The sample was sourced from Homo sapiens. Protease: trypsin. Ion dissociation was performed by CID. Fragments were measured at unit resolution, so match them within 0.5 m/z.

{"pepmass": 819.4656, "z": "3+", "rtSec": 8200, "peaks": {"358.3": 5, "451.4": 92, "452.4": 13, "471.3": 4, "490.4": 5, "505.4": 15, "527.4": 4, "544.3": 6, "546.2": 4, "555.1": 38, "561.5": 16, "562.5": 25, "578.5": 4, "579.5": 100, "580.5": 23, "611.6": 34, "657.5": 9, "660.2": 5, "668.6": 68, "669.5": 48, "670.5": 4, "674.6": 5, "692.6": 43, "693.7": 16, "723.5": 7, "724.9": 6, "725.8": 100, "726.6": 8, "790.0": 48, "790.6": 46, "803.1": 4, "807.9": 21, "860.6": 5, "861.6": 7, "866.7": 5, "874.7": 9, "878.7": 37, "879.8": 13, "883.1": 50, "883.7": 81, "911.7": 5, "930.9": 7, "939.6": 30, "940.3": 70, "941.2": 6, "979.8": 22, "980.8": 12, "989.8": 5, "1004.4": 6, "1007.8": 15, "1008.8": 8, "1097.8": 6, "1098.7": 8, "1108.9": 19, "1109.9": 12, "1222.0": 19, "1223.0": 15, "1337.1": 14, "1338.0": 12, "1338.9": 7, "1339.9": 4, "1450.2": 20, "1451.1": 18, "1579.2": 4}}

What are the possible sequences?
[+304.2071]-SIYPTLEIDIEGELQK[+304.2071]
Reliability: secure
Lower-ranked matches: none found

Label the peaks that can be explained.
579.5,y2
725.8,b10^2
451.4,y1
668.6,b3
883.1,b13^2
790.0,b11^2
692.6,y3
555.1,b7^2
878.7,y5
611.6,b8^2
939.6,b14^2
562.5,y2-17
580.5,y2 13C
979.8,b6
1450.2,b10
1108.9,b7
1222.0,b8
1451.1,b10 13C
693.7,y3 13C
1223.0,b8 13C
505.4,b2
1007.8,y6
1337.1,b9
879.8,y5 13C
452.4,y1 13C
1109.9,b7 13C
1338.0,b9 13C
980.8,b6 13C
1008.8,y6 13C
861.6,y5-17
930.9,b14-18^2
866.7,b5
660.2,b9-18^2
989.8,y6-18
1579.2,b11

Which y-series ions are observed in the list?
y1, y2, y3, y5 and y6.

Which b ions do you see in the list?
b2, b3, b5, b6, b7, b8, b9, b10, b11, b13 and b14.

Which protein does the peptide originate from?
Adenylosuccinate synthetase isozyme 2 (ADSS2, P30520), residues 204 to 219.

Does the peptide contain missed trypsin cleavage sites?
No missed sites.